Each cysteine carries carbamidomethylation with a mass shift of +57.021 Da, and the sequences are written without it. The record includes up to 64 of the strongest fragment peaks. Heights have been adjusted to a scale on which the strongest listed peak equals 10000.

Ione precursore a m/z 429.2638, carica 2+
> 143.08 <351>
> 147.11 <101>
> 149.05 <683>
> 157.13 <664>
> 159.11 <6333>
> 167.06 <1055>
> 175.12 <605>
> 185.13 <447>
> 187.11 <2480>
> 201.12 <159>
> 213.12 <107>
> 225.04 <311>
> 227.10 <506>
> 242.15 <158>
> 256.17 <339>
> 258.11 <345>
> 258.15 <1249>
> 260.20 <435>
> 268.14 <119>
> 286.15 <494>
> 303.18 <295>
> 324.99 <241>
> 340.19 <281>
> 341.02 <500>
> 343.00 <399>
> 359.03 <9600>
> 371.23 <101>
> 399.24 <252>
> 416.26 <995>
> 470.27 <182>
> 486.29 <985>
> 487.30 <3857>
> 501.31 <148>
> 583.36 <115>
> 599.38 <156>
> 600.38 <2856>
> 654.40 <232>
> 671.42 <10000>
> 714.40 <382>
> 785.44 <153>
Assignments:
y1: 175.12
y2: 303.18
y3: 416.26
y4: 487.30
y5: 600.38
y6: 671.42
b2: 187.11
b3: 258.15
b4: 371.23
y2-NH3: 286.15
y3-NH3: 399.24
y4-NH3: 470.27
y5-NH3: 583.36
y6-NH3: 654.40
a2: 159.11
int. AL-CO: 157.13
int. AL: 185.13
int. LQ: 242.15
int. ALA: 256.17
Suggested sequence: SVALALQR [almost certain, 99%]
Modified residues: none
Chemical formula: C37H68N12O11
Theoretical neutral mass: 856.5131 Da
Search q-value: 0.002
Neutral mass: 856.513 Da

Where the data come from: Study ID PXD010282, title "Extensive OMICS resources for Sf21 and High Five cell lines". The study's record names Spodoptera frugiperda and Trichoplusia ni. The sample: strain: High Five; material: cells; extract: tryptic peptides, high pH reversed-phase prefractionated; method: MaxQuant Andromeda peak list, HCD FTMS. enzyme=trypsin. Fragments with a clear isotope pattern were recalculated as singly charged ions.